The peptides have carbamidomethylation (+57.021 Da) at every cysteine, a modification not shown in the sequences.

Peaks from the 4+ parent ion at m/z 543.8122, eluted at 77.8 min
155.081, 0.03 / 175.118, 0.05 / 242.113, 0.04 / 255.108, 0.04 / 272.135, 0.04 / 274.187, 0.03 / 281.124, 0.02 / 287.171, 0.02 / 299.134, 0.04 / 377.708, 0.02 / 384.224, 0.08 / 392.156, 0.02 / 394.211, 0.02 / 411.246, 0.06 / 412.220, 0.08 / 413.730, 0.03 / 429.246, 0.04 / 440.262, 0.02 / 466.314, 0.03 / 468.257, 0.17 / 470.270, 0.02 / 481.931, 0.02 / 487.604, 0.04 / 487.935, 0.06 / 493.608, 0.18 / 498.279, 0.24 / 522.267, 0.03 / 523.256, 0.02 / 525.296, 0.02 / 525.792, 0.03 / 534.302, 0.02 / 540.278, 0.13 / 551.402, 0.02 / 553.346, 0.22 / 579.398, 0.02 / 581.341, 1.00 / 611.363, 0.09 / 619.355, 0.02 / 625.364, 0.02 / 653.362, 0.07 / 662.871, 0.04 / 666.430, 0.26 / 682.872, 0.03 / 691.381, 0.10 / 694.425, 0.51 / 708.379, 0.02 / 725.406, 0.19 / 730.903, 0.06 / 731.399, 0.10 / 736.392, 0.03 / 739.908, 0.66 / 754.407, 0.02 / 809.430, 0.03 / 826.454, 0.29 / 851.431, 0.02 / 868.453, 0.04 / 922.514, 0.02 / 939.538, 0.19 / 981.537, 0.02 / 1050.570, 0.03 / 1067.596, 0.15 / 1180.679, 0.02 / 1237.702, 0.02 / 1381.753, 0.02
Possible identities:
#1 DRPVLIPGSGLQLTNISHVR, probability 0.99
Formula: C95H162N30O28
Calculated mass: 2171.2175 Da
Mass error: +1.0 ppm
Matched intensity: 89%
Bonds covered: 17 of 19
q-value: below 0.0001
Observed mass: 2171.220 Da
Stretches of unproven order: D1-R2, P3-V4
Interpreted peaks: y1 = 175.118, y2 = 274.187, y3 = 411.246, y4 = 498.279, y5 = 611.363, y6 = 725.406, y7 = 826.454, y7(2+) = 413.730, y8 = 939.538, y8(2+) = 470.270, y9 = 1067.596, y9(2+) = 534.302, y10 = 1180.679, y11 = 1237.702, y11(2+) = 619.355, y12(2+) = 662.871, y13 = 1381.753, y13(2+) = 691.381, y14(2+) = 739.908, y14(3+) = 493.608, b2 = 272.135, b4 = 468.257, b5 = 581.341, b6 = 694.425, y6-17 = 708.379, y7-17 = 809.430, y8-17 = 922.514, y9-17 = 1050.570, y9-18(2+) = 525.296, y9-17(2+) = 525.792, y13-17(2+) = 682.872, y14-18(2+) = 730.903, y14-17(2+) = 731.399, b2-17 = 255.108, a4 = 440.262, a5 = 553.346, a6 = 666.430, int. PG = 155.081, int. PGS = 242.113, int. PGSG = 299.134, int. PGSGL = 412.220, int. RPVL = 466.314, int. PGSGLQ = 540.278

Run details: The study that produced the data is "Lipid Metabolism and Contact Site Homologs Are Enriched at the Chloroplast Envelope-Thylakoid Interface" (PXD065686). Biological source: Lathyrus oleraceus. Recorded for this sample: material: chloroplast membrane fraction; extract: sucrose gradient membrane fraction, in-gel tryptic digest. Cleavage enzyme: trypsin. Instrument for these spectra: Orbitrap Eclipse.